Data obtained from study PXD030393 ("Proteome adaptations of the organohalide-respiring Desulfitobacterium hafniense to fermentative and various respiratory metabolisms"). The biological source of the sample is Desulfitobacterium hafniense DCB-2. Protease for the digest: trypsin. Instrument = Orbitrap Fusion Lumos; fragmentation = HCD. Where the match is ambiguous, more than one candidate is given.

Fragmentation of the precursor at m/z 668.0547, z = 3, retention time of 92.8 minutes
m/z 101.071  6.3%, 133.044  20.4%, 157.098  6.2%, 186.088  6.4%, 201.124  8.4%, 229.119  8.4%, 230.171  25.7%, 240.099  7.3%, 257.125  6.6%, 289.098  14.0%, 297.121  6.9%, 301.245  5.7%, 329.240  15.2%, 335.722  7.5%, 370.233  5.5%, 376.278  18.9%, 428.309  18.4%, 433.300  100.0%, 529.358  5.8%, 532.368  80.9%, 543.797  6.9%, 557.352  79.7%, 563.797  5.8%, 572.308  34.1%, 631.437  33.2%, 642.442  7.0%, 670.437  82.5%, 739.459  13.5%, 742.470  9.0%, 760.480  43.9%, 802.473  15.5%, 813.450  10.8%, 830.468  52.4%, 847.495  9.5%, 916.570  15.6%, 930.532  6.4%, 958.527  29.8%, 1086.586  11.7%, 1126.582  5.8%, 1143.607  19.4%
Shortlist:
1) [+229.1629]-VVELC[+57.0215]QQGVEVVGK[+229.1629]: 99%
Modifications: a TMT 6/10/11-plex tag on the N-terminus, carbamidomethylation on C5 and a TMT 6/10/11-plex tag on K14 | Monoisotopic mass: 2001.1334 Da | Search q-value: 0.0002
Fragment annotation: 376.278 = y1 | 433.300 = y2 | 532.368 = y3 | 631.437 = y4 | 760.480 = y5 | 916.570 = y7 | 329.240 = b1 | 428.309 = b2 | 557.352 = b3 | 670.437 = b4 | 830.468 = b5 | 958.527 = b6 | 1086.586 = b7 | 1143.607 = b8 | 742.470 = y5-H2O | 1126.582 = b8-NH3 | 301.245 = a1 | 529.358 = a3 | 642.442 = a4 | 802.473 = a5 | 930.532 = a6 | 157.098 = GV internal | 186.088 = QG internal | 201.124 = VE-CO internal | 229.119 = VE internal | 257.125 = QQ internal | 289.098 = C[+57.0215]Q internal | 101.071 = Q immonium | 133.044 = C(cam) immonium | 230.171 = whole tag